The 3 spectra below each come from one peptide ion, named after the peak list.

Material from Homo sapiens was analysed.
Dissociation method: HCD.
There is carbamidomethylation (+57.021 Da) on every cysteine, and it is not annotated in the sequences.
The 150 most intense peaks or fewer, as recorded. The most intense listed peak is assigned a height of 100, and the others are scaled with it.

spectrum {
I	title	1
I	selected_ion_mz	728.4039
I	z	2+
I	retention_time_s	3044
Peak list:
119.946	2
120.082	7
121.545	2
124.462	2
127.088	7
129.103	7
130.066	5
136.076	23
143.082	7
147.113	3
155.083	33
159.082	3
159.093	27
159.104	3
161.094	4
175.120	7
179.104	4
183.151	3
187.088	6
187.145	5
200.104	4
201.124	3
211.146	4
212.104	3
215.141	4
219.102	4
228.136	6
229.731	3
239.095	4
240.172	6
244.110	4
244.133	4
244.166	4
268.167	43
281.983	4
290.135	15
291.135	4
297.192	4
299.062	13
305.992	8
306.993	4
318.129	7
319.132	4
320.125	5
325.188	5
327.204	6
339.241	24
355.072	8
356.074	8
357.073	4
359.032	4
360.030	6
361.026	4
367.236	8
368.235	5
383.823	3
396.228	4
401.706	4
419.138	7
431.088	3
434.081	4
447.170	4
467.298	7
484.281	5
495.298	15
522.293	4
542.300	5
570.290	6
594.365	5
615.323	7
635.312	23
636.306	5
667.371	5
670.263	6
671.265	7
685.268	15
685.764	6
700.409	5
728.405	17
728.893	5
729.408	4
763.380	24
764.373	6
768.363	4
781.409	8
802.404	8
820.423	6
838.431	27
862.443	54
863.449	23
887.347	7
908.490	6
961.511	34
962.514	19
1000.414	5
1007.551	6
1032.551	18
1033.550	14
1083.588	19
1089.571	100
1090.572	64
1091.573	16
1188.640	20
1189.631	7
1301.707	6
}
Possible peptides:
1. GPLVGAVVQGTNSTR (firm)
PTMs: none
Bonds covered: 9 of 14
Species: Homo sapiens
Labelled peaks: 127.088 (a2) | 155.083 (b2) | 175.120 (y1) | 183.151 (internal-PL-CO) | 211.146 (internal-PL) | 228.136 (internal-VQ) | 240.172 (a3) | 268.167 (b3) | 327.204 (internal-VVQ) | 339.241 (a4) | 367.236 (b4) | 467.298 (a6) | 495.298 (b6) | 594.365 (b7) | 635.312 (y6) | 728.405 (prec++) | 763.380 (y7) | 862.443 (y8) | 863.449 (y8 isotope) | 961.511 (y9) | 962.514 (y9 isotope) | 1032.551 (y10) | 1033.550 (y10 isotope) | 1089.571 (y11) | 1090.572 (y11 isotope) | 1091.573 (y11 2nd isotope) | 1188.640 (y12)

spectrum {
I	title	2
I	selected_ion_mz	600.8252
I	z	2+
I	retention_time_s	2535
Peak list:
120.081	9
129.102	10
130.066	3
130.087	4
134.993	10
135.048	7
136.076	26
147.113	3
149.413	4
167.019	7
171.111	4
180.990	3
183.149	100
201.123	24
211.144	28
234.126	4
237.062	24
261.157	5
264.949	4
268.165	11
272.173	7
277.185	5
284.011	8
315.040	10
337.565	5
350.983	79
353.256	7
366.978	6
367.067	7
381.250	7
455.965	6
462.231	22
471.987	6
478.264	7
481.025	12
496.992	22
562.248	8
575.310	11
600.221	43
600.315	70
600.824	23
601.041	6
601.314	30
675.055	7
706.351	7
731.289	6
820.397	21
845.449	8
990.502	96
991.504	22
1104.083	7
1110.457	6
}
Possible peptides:
1. PIGLNMLSNNK (firm)
PTMs: none
Bonds covered: 8 of 10
Species: Homo sapiens
Labelled peaks: 129.102 (y1-H2O) | 130.087 (y1-NH3) | 147.113 (y1) | 171.111 (internal-IG) | 183.149 (a2) | 201.123 (internal-LS) | 211.144 (b2) | 261.157 (y2) | 268.165 (b3) | 353.256 (a4) | 381.250 (b4) | 462.231 (y4) | 478.264 (b5-NH3) | 575.310 (y5) | 600.824 (prec++) | 706.351 (y6) | 820.397 (y7) | 990.502 (y9) | 991.504 (y9 isotope)

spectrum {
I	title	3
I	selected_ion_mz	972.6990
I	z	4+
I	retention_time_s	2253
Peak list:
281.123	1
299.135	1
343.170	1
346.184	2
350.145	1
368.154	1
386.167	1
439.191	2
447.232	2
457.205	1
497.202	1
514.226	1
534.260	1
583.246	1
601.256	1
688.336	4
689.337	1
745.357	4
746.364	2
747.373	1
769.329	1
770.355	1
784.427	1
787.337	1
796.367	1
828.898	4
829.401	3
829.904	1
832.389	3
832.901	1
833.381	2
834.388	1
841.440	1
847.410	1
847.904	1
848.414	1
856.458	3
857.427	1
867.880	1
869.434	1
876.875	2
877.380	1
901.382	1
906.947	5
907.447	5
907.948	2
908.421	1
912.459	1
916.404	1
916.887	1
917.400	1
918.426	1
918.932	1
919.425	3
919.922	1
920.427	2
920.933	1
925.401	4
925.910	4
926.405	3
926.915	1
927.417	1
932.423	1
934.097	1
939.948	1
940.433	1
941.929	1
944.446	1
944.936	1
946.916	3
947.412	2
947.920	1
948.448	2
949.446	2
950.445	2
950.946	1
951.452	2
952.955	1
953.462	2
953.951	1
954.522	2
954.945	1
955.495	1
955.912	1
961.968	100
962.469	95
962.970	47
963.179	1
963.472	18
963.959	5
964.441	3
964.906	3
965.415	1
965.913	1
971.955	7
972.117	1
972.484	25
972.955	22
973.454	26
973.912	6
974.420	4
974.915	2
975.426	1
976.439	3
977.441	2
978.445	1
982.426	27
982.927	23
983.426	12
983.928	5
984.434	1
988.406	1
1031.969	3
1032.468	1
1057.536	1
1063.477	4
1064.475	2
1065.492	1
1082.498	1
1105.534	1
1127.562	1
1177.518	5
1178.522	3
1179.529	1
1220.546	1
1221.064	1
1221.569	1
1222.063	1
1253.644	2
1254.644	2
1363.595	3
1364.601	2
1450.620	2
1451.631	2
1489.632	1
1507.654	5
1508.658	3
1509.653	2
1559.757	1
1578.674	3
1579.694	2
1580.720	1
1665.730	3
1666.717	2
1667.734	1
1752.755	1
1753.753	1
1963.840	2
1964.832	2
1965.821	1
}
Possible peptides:
1. ITRGGSTSYGTGSETESPRNPSSAGSWNSGSSGPGSTGNR (good)
PTMs: none
Bonds covered: 18 of 39
Species: Homo sapiens
Labelled peaks: 281.123 (internal-NPS-H2O) | 299.135 (internal-NPS) | 346.184 (y3) | 386.167 (internal-NPSS) | 447.232 (y4) | 514.226 (internal-PGSTGN) | 534.260 (y5) | 688.336 (y7) | 689.337 (y7 isotope) | 745.357 (y8) | 746.364 (y8 isotope) | 747.373 (y8 2nd isotope) | 832.389 (y9) | 833.381 (y18++) | 867.880 (y19-H2O++) | 876.875 (y19++) | 877.380 (y19++ isotope) | 916.404 (y20-H2O++) | 916.887 (y20-NH3++) | 919.425 (y10) | 920.427 (y10 isotope) | 925.401 (y20++) | 925.910 (y20++ isotope) | 926.405 (y20++ 2nd isotope) | 926.915 (y20++ 3rd isotope) | 953.951 (b19-H2O++) | 976.439 (y11) | 977.441 (y11 isotope) | 978.445 (y11 2nd isotope) | 982.426 (y21++) | 982.927 (y21++ isotope) | 983.426 (y21++ 2nd isotope) | 983.928 (y21++ 3rd isotope) | 1063.477 (y12) | 1064.475 (y12 isotope) | 1177.518 (y13) | 1178.522 (y13 isotope) | 1179.529 (y13 2nd isotope) | 1363.595 (y14) | 1364.601 (y14 isotope) | 1450.620 (y15) | 1451.631 (y15 isotope) | 1489.632 (y16-H2O) | 1507.654 (y16) | 1508.658 (y16 isotope) | 1509.653 (y16 2nd isotope) | 1578.674 (y17) | 1665.730 (y18) | 1752.755 (y19) | 1753.753 (y19 isotope) | 1963.840 (y21) | 1964.832 (y21 isotope) | 1965.821 (y21 2nd isotope)